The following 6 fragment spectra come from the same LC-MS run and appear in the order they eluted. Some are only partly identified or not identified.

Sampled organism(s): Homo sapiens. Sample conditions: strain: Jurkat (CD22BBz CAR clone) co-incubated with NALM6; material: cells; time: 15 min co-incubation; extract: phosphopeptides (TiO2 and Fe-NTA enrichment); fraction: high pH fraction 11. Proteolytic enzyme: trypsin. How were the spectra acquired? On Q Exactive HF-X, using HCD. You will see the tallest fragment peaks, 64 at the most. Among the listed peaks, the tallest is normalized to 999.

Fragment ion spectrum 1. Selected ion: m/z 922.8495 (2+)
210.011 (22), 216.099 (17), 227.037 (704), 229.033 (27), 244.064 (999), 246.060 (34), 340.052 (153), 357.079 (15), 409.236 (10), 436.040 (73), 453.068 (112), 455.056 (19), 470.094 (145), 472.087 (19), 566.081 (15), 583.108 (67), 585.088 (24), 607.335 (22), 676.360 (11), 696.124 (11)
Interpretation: SQS[Phospho]SDTEQQS[Phospho]PTSGGGK[Label:2H(4)]
Probability correct: 0.35
Lower-ranked matches: SQSS[Phospho]DTEQQS[Phospho]PTSGGGK[Label:2H(4)], 0.30; S[Phospho]QSSDTEQQS[Phospho]PTSGGGK[Label:2H(4)], 0.10; SQSSDT[Phospho]EQQS[Phospho]PTSGGGK[Label:2H(4)], 0.10
Assignments for the leading candidate: b2 216.099; y5 409.236; y7 607.335; y8-H3PO4 676.360

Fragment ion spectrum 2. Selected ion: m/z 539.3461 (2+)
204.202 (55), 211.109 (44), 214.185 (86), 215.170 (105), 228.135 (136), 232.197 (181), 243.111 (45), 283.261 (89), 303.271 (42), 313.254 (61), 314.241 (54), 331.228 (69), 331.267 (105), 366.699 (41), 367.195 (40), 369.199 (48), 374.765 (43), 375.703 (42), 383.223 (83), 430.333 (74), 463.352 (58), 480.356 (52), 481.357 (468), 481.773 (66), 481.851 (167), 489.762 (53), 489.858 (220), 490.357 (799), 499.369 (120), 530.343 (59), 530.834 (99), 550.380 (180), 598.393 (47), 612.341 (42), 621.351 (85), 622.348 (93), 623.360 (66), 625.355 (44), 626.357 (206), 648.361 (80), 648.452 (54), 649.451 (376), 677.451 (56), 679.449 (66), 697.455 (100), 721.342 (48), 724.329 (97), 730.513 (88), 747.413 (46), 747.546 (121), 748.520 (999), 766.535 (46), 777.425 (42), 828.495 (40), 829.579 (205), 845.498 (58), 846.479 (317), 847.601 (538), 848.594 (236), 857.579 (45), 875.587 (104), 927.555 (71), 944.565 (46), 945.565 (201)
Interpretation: K[Label:2H(4)]VVVS[Phospho]PTK[Label:2H(4)]K[Label:2H(4)]
Probability correct: 0.99
Lower-ranked matches: none
Assignments: a2 204.202; b2-H2O 214.185; b2-NH3 215.170; b2 232.197; y2 283.261; a3 303.271; b3-H2O 313.254; b3-NH3 314.241; internal PTK[Label:2H(4)] 331.228; b3 331.267; y7-H3PO4^2 374.765; b4 430.333; y4-H2O 463.352; y4 481.357; precursor-H3PO4^2 490.357; precursor-H2O^2 530.343; precursor-NH3^2 530.834; y5-H3PO4 550.380; y5 648.361; y6-H3PO4 649.451; b7-H3PO4 697.455; y6 747.413; y7-H3PO4 748.520; b7-H2O 777.425; y7-H2O 828.495; b8-H3PO4 829.579; y7 846.479; y8-H3PO4 847.601; b8 927.555; y8 945.565

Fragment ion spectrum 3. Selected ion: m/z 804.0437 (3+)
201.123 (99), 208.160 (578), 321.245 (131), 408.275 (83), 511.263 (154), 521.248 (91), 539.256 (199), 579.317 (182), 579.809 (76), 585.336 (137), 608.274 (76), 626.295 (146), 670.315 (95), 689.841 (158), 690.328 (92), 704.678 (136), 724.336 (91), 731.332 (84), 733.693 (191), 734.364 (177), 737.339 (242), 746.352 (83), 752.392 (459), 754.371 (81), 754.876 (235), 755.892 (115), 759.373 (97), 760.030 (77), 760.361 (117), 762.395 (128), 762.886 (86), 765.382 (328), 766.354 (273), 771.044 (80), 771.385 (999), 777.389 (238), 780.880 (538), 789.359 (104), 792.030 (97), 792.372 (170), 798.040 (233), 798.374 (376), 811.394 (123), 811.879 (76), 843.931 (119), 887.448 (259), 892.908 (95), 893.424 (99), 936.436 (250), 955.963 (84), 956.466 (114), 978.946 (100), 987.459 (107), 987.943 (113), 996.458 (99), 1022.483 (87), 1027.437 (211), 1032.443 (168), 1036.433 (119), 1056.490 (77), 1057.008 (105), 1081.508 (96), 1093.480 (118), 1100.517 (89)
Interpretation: LSGGSHSYGGESPR[Label:13C(6)]LS[Phospho]PC[Carbamidomethyl]SSIGK[Label:2H(4)]
Probability correct: 0.85
Lower-ranked matches: LSGGSHSYGGES[Phospho]PR[Label:13C(6)]LSPC[Carbamidomethyl]SSIGK[Label:2H(4)], 0.15
Assignments for the leading candidate: b2 201.123; y2 208.160; y3 321.245; y4 408.275; a6 511.263; b6-H2O 521.248; b6 539.256; b7-H2O 608.274; b7 626.295; y12^2 689.841; y21^3 737.339; y7 752.392; y13^2 754.371; y15-H3PO4^2 762.395; y22^3 766.354; precursor-H3PO4^3 771.385; b16-H3PO4^2 780.880; b8 789.359; precursor-H2O^3 798.040; precursor-NH3^3 798.374; y15^2 811.394; y16-H3PO4^2 843.931; y17-H3PO4^2 887.448; y16^2 892.908; y17^2 936.436; y18-H3PO4^2 955.963; y18-H3PO4^2 M+1 956.466; b20-H3PO4^2 996.458; b11 1032.443; b20-H2O^2 1036.433; b22-H3PO4^2 1081.508; b21-NH3^2 1093.480

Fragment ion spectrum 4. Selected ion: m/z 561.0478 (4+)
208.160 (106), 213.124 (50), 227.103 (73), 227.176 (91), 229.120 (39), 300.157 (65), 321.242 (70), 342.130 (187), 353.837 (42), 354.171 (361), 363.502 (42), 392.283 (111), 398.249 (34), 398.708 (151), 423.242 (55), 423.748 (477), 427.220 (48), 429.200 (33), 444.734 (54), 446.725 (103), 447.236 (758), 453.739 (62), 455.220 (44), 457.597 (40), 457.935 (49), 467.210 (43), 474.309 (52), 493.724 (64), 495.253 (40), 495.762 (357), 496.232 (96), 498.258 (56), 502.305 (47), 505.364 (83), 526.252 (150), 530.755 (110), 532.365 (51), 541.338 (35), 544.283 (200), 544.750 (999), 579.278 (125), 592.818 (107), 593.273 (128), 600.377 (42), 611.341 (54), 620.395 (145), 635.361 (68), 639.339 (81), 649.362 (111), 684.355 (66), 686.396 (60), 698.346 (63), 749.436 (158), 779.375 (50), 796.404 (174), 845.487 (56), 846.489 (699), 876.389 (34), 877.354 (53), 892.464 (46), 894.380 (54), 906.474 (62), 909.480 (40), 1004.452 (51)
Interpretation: K[Label:2H(4)]GPR[Label:13C(6)]T[Phospho]PS[Phospho]PPPPIPEDIALGK[Label:2H(4)]
Probability correct: 0.99
Lower-ranked matches: none
Assignments: y2 208.160; internal PE 227.103; internal DI 229.120; internal DIA 300.157; y3 321.242; internal PED 342.130; b9^3 363.502; y4 392.283; b7-H3PO4^2 398.708; y8^2 423.748; internal EDIA 429.200; b8-H3PO4^2 447.236; b9-H3PO4^2 495.762; b8^2 496.232; b13^3 498.258; internal PPPPI 502.305; y5 505.364; internal PEDIA 526.252; b5-H3PO4 532.365; b10-H3PO4^2 544.283; b9^2 544.750; b11-H3PO4^2 592.818; b10^2 593.273; y6 620.395; internal PEDIAL 639.339; b12-H3PO4^2 649.362; b12^2 698.346; y7 749.436; b7-H3PO4 796.404; y8 846.489; b7-H2O 876.389; b7-NH3 877.354; b7 894.380

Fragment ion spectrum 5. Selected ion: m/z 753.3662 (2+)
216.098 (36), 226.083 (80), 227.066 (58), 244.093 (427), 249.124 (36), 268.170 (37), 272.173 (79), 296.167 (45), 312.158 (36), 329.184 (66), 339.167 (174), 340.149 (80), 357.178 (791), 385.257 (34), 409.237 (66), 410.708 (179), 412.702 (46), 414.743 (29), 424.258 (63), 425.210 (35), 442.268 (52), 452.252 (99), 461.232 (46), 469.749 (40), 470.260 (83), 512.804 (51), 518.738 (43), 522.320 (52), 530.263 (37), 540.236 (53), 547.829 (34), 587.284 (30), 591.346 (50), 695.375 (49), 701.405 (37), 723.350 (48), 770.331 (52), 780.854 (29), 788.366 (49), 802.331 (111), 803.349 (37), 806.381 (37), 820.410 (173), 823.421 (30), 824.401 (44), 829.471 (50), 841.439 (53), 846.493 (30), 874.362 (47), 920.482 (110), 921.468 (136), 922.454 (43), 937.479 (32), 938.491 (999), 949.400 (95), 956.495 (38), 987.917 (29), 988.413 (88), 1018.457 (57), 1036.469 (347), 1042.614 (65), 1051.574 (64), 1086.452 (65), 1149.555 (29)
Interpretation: QDLIPSYS[Phospho]LGSNK[Label:2H(4)]
Probability correct: 0.75
Lower-ranked matches: QDLIPS[Phospho]YSLGSNK[Label:2H(4)], 0.25
Assignments for the leading candidate: a2 216.098; b2-H2O 226.083; b2-NH3 227.066; b2 244.093; a3 329.184; b3-H2O 339.167; b3-NH3 340.149; b3 357.178; y4 409.237; a4 442.268; b4-H2O 452.252; y9-H3PO4^2 469.749; b4 470.260; y9^2 518.738; y5 522.320; y6-H3PO4 591.346; y8-H3PO4 841.439; y9-H3PO4 938.491; y9-H2O 1018.457; y9 1036.469; y10-H3PO4 1051.574; y10 1149.555

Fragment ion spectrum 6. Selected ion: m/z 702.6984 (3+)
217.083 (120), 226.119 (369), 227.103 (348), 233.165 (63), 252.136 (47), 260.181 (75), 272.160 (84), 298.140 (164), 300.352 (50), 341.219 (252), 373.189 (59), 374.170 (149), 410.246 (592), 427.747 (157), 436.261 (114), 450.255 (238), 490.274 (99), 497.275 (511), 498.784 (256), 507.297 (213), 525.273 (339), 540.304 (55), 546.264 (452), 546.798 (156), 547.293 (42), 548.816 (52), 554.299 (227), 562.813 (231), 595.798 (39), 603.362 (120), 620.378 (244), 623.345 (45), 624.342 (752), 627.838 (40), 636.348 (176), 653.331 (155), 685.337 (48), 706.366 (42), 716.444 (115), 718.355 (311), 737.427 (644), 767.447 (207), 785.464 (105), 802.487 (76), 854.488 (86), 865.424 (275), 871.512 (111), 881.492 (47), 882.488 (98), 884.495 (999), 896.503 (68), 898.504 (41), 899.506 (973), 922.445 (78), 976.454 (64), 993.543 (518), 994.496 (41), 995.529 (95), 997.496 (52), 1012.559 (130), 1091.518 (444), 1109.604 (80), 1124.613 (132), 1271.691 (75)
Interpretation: R[Label:13C(6)]PTELLS[Phospho]NPQFIVDGATR[Label:13C(6)]
Probability correct: 0.99
Lower-ranked matches: none
Assignments: internal PQ 226.119; b2 260.181; internal PQF 373.189; y4 410.246; b8-H3PO4^2 450.255; b4 490.274; b9-H3PO4^2 498.784; y5 525.273; y10-NH3^2 546.798; b10-H3PO4^2 562.813; b5 603.362; y6 624.342; b11-H3PO4^2 636.348; b11^2 685.337; b6 716.444; y7 737.427; b7-H3PO4 785.464; b7-H2O 865.424; y8 884.495; b8-H3PO4 899.506; y9-NH3 995.529; b8 997.496; y9 1012.559; y10 1109.604; b10-H3PO4 1124.613; b11-H3PO4 1271.691